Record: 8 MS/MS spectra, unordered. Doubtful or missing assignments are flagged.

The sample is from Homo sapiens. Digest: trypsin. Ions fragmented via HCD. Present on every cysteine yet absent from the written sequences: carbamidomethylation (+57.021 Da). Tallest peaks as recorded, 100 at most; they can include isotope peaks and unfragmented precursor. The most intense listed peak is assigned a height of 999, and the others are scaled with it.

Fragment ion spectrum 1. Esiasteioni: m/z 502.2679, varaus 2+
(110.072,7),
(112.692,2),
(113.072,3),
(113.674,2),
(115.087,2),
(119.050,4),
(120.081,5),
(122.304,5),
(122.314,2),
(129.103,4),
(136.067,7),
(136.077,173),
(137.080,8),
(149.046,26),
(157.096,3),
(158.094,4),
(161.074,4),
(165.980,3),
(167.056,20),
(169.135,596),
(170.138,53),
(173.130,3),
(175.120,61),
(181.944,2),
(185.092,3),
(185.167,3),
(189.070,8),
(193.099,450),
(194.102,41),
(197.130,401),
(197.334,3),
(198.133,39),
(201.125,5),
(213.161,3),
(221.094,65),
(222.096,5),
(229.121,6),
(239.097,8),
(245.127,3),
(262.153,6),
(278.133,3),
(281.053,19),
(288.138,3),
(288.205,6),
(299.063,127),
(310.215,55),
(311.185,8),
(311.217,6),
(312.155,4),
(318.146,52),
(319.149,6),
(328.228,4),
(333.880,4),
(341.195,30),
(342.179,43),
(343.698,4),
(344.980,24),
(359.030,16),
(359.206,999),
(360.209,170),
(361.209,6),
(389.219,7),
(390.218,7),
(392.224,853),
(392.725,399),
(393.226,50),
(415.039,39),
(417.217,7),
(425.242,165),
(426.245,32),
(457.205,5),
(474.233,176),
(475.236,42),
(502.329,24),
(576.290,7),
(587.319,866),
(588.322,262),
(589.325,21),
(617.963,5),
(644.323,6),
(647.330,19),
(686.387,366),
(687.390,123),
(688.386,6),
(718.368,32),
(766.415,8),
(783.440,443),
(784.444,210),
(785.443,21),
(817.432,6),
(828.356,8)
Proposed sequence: GYPVLDPSR
Estimated probability: 99%
Peaks accounted for: [(136.077, "imm(Y)"), (137.080, "imm(Y) iso1"), (157.096, "internal PS-CO"), (158.094, "y1-NH3"), (169.135, "internal PV-CO"), (170.138, "internal PV-CO iso1"), (175.120, "y1"), (185.092, "internal PS"), (185.167, "internal VL-CO"), (193.099, "a2"), (194.102, "a2 iso1"), (197.130, "internal PV"), (198.133, "internal PV iso1"), (201.125, "internal LD-CO"), (213.161, "internal VL"), (221.094, "b2"), (222.096, "b2 iso1"), (229.121, "internal LD"), (245.127, "y2-NH3"), (262.153, "y2"), (310.215, "internal PVL"), (311.217, "internal PVL iso1"), (318.146, "b3"), (319.149, "b3 iso1"), (341.195, "y3-H2O"), (342.179, "y3-NH3"), (343.698, "y6^2"), (359.206, "y3"), (360.209, "y3 iso1"), (361.209, "y3 iso2"), (389.219, "a4"), (392.224, "y7^2"), (392.725, "y7^2 iso1"), (393.226, "y7^2 iso2"), (417.217, "b4"), (425.242, "internal PVLD"), (426.245, "internal PVLD iso1"), (457.205, "y4-NH3"), (474.233, "y4"), (475.236, "y4 iso1"), (587.319, "y5"), (588.322, "y5 iso1"), (589.325, "y5 iso2"), (686.387, "y6"), (687.390, "y6 iso1"), (766.415, "y7-NH3"), (783.440, "y7"), (784.444, "y7 iso1"), (785.443, "y7 iso2")]

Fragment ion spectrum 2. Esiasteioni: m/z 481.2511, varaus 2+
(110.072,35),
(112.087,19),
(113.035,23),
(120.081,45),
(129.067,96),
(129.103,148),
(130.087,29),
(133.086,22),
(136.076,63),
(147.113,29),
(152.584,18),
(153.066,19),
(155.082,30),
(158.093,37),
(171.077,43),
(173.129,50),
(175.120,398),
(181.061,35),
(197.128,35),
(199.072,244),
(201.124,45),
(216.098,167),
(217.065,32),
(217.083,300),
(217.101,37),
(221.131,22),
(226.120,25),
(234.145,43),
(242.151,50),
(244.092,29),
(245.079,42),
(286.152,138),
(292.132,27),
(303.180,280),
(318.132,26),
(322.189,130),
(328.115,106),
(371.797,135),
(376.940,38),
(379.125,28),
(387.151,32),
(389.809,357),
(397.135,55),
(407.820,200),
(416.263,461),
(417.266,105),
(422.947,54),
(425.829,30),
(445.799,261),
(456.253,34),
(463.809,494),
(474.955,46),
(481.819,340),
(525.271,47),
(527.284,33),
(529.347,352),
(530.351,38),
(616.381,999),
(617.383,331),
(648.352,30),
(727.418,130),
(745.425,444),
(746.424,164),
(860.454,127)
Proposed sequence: TN[+0.9840]ESLIQR
Estimated probability: 99%
Peaks accounted for: [(112.087, "imm(R-NH3)"), (158.093, "y1-NH3"), (173.129, "internal SL-CO"), (175.120, "y1"), (199.072, "b2-H2O"), (201.124, "internal SL"), (217.083, "b2"), (242.151, "internal IQ"), (245.079, "internal N[+0.9840]E"), (286.152, "y2-NH3"), (303.180, "y2"), (318.132, "a3"), (328.115, "b3-H2O"), (416.263, "y3"), (417.266, "y3 iso1"), (529.347, "y4"), (530.351, "y4 iso1"), (616.381, "y5"), (617.383, "y5 iso1"), (727.418, "y6-H2O"), (745.425, "y6"), (746.424, "y6 iso1"), (860.454, "y7")]

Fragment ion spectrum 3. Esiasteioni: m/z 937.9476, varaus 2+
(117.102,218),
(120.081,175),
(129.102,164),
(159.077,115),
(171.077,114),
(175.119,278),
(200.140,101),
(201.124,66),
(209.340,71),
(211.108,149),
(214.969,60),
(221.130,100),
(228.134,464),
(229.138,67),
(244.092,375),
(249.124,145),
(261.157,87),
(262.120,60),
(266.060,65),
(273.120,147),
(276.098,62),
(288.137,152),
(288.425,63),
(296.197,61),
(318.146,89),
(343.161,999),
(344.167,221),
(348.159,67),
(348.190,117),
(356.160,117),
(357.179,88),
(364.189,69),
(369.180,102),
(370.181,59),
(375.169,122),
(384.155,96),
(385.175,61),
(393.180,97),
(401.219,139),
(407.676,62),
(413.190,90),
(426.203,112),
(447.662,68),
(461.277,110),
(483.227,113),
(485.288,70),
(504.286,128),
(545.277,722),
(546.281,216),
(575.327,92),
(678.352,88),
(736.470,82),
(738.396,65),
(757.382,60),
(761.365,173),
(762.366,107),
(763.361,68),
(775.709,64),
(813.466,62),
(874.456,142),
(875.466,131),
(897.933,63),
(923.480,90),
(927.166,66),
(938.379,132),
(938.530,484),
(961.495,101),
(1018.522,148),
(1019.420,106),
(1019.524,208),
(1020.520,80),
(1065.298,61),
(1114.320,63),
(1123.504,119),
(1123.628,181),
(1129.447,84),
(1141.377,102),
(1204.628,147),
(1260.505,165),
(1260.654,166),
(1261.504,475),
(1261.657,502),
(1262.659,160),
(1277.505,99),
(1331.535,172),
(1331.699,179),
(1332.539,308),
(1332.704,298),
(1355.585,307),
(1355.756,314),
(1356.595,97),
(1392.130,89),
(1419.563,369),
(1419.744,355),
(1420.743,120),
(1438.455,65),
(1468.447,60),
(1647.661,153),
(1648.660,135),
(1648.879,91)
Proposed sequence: VQDLSAGGQGSLTDSGPER selected as M+1
Estimated probability: 90%
Peaks accounted for: [(175.119, "y1"), (200.140, "a2"), (211.108, "b2-NH3"), (228.134, "b2"), (229.138, "b2 iso1"), (273.120, "internal QGS"), (343.161, "b3"), (344.167, "b3 iso1"), (357.179, "internal QDL"), (401.219, "y3"), (545.277, "y5"), (546.281, "y5 iso1")]

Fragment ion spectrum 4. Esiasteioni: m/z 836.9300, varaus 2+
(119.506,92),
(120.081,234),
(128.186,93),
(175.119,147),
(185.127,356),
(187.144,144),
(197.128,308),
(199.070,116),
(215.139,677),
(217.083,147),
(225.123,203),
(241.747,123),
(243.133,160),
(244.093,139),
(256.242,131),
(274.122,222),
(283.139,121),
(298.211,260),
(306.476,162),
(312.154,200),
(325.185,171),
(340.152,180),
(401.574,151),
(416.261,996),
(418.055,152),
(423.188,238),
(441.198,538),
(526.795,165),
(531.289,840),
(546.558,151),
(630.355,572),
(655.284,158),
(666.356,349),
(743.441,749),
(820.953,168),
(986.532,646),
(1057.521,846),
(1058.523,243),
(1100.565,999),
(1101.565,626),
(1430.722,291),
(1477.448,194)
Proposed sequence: ELDTLNNEIVDLQR selected as M+1
Estimated probability: 90%
Peaks accounted for: [(175.119, "y1"), (199.070, "internal DT-H2O"), (215.139, "a2"), (217.083, "internal DT"), (225.123, "b2-H2O"), (243.133, "b2"), (244.093, "internal NE"), (340.152, "b3-H2O"), (416.261, "y3"), (441.198, "b4-H2O"), (531.289, "y4"), (630.355, "y5"), (743.441, "y6"), (986.532, "y8"), (1100.565, "y9"), (1101.565, "y9 iso1")]

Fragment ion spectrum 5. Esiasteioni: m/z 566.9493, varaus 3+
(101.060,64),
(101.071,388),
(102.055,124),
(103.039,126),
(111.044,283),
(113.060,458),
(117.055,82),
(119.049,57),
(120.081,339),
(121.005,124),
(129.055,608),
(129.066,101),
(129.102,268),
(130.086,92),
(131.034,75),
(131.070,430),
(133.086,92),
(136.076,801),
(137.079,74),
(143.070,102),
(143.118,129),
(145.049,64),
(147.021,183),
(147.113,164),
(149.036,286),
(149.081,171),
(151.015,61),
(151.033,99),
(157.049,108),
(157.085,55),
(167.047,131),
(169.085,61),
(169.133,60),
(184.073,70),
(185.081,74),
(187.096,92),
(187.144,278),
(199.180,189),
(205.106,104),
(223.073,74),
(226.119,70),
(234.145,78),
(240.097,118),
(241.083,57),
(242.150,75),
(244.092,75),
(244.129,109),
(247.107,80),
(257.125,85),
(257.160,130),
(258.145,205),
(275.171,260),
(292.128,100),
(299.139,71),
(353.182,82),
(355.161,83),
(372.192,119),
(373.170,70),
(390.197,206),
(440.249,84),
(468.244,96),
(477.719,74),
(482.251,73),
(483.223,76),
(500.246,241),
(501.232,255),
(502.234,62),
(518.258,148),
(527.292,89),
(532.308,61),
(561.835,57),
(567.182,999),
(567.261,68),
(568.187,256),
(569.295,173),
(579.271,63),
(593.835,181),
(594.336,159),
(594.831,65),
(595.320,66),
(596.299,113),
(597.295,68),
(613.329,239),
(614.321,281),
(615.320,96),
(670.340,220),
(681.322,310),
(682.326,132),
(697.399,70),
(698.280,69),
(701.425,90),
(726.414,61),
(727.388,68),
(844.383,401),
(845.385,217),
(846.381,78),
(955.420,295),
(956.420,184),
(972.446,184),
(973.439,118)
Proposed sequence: SGVQQ[+0.9840]LIQYYQDQK
Estimated probability: 50%
Next best: SGVQ[+0.9840]QLIQYYQDQK (25%); SGVQQLIQYYQDQK selected as M+1 (15%); SGVQQLIQ[+0.9840]YYQDQK (5%)
Peaks accounted for, assuming the first: [(101.071, "imm(Q)"), (129.102, "y1-H2O"), (130.086, "y1-NH3"), (136.076, "imm(Y)"), (137.079, "imm(Y) iso1"), (147.113, "y1"), (226.119, "b3-H2O"), (244.129, "b3"), (257.160, "y2-H2O"), (258.145, "y2-NH3"), (275.171, "y2"), (355.161, "b4-NH3"), (372.192, "b4"), (373.170, "y3-NH3"), (390.197, "y3"), (477.719, "y7-H2O^2"), (483.223, "b5-H2O"), (500.246, "y4-H2O"), (501.232, "b5"), (502.234, "b5 iso1"), (518.258, "y4"), (596.299, "b6-H2O"), (614.321, "b6"), (615.320, "b6 iso1"), (681.322, "y5"), (682.326, "y5 iso1"), (727.388, "b7"), (844.383, "y6"), (845.385, "y6 iso1"), (846.381, "y6 iso2"), (955.420, "y7-NH3"), (956.420, "y7-NH3 iso1"), (972.446, "y7")]

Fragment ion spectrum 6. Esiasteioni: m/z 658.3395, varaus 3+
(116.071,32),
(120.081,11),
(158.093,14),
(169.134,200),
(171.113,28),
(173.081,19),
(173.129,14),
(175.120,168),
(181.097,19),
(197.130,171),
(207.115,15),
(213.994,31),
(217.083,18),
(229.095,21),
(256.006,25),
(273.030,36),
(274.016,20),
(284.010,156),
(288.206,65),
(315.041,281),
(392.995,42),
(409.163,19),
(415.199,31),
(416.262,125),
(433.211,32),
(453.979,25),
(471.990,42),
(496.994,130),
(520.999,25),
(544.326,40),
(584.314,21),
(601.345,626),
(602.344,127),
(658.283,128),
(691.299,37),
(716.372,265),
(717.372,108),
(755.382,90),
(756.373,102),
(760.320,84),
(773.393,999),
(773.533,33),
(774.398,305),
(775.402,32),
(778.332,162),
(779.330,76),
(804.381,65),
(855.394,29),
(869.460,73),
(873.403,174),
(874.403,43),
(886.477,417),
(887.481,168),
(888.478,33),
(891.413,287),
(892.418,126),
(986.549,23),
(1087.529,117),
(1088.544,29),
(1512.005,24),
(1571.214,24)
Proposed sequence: SPTFSEELPVLGDGQQLR
Estimated probability: 99%
Peaks accounted for: [(120.081, "imm(F)"), (158.093, "y1-NH3"), (169.134, "internal PV-CO"), (171.113, "internal LG"), (175.120, "y1"), (197.130, "internal PV"), (217.083, "internal SE"), (288.206, "y2"), (415.199, "b4-H2O"), (416.262, "y3"), (433.211, "b4"), (544.326, "y4"), (584.314, "y5-NH3"), (601.345, "y5"), (602.344, "y5 iso1"), (691.299, "internal PTFSEE"), (716.372, "y6"), (717.372, "y6 iso1"), (755.382, "y7-H2O"), (756.373, "y7-NH3"), (760.320, "b7-H2O"), (773.393, "y7"), (774.398, "y7 iso1"), (775.402, "y7 iso2"), (778.332, "b7"), (779.330, "b7 iso1"), (869.460, "y8-NH3"), (873.403, "b8-H2O"), (874.403, "b8-H2O iso1"), (886.477, "y8"), (887.481, "y8 iso1"), (888.478, "y8 iso2"), (891.413, "b8"), (892.418, "b8 iso1"), (1087.529, "b10")]

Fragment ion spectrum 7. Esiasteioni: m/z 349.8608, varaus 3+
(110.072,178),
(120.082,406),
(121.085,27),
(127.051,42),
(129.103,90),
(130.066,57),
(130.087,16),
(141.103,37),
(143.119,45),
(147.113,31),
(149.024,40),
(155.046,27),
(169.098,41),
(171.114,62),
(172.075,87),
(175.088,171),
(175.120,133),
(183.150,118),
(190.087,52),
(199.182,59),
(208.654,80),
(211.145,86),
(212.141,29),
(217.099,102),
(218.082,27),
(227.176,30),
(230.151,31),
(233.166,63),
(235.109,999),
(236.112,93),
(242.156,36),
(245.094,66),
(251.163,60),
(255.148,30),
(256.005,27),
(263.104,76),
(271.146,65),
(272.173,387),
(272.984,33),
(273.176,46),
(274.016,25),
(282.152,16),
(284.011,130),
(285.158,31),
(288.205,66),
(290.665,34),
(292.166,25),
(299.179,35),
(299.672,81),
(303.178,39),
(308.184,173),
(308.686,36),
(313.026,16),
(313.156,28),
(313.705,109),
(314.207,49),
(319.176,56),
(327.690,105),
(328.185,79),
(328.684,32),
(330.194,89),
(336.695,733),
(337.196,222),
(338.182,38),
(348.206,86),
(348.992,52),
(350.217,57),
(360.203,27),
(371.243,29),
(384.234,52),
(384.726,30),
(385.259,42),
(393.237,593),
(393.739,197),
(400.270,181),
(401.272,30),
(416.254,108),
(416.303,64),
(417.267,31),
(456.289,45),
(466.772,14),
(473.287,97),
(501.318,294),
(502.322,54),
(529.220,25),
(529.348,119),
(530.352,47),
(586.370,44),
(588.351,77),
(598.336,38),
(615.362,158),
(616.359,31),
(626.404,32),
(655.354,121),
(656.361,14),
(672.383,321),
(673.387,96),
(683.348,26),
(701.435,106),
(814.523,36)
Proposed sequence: DFLGNTKPR
Estimated probability: 99%
Peaks accounted for: [(120.082, "imm(F)"), (121.085, "imm(F) iso1"), (143.119, "internal LG-CO"), (171.114, "internal LG"), (172.075, "internal GN"), (175.120, "y1"), (212.141, "internal TK-H2O"), (230.151, "internal TK"), (235.109, "a2"), (236.112, "a2 iso1"), (242.156, "y4-H2O^2"), (245.094, "b2-H2O"), (251.163, "y4^2"), (255.148, "y2-NH3"), (263.104, "b2"), (272.173, "y2"), (273.176, "y2 iso1"), (285.158, "internal LGN"), (299.179, "y5-H2O^2"), (299.672, "y5-NH3^2"), (308.184, "y5^2"), (308.686, "y5^2 iso1"), (327.690, "y6-H2O^2"), (328.185, "y6-NH3^2"), (328.684, "y6-NH3^2 iso1"), (336.695, "y6^2"), (337.196, "y6^2 iso1"), (384.234, "y7-H2O^2"), (384.726, "y7-NH3^2"), (393.237, "y7^2"), (393.739, "y7^2 iso1"), (400.270, "y3"), (401.272, "y3 iso1"), (466.772, "y8^2"), (501.318, "y4"), (502.322, "y4 iso1"), (598.336, "y5-NH3"), (615.362, "y5"), (655.354, "y6-NH3"), (656.361, "y6-NH3 iso1"), (672.383, "y6"), (673.387, "y6 iso1")]

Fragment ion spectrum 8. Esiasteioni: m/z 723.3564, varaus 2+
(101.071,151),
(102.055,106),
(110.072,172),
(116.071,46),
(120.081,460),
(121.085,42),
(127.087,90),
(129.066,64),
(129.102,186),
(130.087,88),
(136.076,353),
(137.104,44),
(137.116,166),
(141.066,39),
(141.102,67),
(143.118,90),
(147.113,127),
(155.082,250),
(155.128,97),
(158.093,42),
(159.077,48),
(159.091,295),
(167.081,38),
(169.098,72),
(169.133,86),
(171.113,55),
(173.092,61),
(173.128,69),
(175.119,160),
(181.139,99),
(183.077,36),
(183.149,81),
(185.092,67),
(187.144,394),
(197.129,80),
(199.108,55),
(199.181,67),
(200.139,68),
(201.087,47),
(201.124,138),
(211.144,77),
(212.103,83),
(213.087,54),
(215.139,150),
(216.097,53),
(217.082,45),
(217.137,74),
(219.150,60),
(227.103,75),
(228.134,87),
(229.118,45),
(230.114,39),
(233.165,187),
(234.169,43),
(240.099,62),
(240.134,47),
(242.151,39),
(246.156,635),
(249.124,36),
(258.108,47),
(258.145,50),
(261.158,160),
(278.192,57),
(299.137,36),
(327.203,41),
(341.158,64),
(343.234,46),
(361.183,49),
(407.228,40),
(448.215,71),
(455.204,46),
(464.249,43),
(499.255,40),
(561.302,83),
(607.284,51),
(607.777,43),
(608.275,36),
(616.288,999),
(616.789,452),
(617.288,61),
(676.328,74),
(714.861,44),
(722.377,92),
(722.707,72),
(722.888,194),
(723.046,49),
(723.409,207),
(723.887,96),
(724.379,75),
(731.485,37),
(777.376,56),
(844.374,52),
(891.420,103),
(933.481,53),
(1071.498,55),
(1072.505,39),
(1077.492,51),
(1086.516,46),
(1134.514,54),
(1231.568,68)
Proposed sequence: TLPGWNTDISN[+0.9840]AR
Estimated probability: 99%
Peaks accounted for: [(158.093, "y1-NH3"), (159.091, "imm(W)"), (175.119, "y1"), (187.144, "a2"), (197.129, "b2-H2O"), (215.139, "b2"), (246.156, "y2"), (341.158, "internal PGW"), (361.183, "y3"), (448.215, "y4"), (455.204, "internal PGWN"), (561.302, "y5"), (607.284, "y11-H2O^2"), (607.777, "y11-NH3^2"), (608.275, "y11-NH3^2 iso1"), (616.288, "y11^2"), (616.789, "y11^2 iso1"), (617.288, "y11^2 iso2"), (676.328, "y6"), (777.376, "y7"), (891.420, "y8"), (1077.492, "y9"), (1134.514, "y10"), (1231.568, "y11")]